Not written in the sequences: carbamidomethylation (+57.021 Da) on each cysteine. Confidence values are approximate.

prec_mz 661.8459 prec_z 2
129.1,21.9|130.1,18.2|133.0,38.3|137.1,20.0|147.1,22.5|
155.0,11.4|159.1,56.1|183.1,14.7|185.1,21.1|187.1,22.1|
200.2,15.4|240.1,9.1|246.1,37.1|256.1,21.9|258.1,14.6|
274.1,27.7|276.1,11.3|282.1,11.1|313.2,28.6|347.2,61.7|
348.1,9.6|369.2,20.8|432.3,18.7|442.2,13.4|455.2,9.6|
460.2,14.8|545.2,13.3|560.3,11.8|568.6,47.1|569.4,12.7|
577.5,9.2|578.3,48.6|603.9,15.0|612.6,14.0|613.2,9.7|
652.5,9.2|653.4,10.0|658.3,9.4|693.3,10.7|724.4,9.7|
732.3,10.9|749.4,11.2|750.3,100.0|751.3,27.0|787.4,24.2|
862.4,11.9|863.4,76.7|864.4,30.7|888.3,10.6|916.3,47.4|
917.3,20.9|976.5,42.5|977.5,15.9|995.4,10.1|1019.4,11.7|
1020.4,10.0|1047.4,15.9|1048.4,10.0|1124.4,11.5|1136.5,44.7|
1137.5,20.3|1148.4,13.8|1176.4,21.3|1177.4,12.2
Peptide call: SVCLIGDK[Label:13C(6)15N(2)]EQR[Label:13C(6)15N(4)] (confident)
Elemental formula: C41[13C]12H93N11[15N]6O19S
Theoretical neutral mass: 1321.6779 Da
Share of listed intensity explained: 50%
Protein: SWI/SNF-related matrix-associated actin-dependent regulator of chromatin subfamily A member 5 (SMARCA5, O60264)
Protein positions: 257-267
Protein's organism: Homo sapiens
Neutral mass: 1321.677 Da
Residues the ladder does not order: S1-V2, K8-E9
Peak identities:
- 750.3: y6
- 863.4: y7
- 347.2: b3 or y5++
- 159.1: a2
- 578.3: y4
- 568.6: y9++
- 1136.5: y9
- 976.5: y8
- 864.4: y7 isotope
- 313.2: y2
- 751.3: y6 isotope
- 187.1: b2
- 185.1: y1
- 1137.5: y9 isotope
- 977.5: y8 isotope
- 460.2: b4
- 442.2: y3 or b4-H2O
- 560.3: y4-H2O
- 732.3: y6-H2O
- 693.3: y5

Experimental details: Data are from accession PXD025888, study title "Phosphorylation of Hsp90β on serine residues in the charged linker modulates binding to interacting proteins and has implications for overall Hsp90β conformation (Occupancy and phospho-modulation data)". The sample was taken from Homo sapiens. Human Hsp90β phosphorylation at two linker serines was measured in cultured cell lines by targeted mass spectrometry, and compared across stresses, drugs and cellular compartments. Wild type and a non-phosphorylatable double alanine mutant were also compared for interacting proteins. MS/MS acquired on Orbitrap Fusion. Fragments were measured at unit resolution, so match them within 0.5 m/z.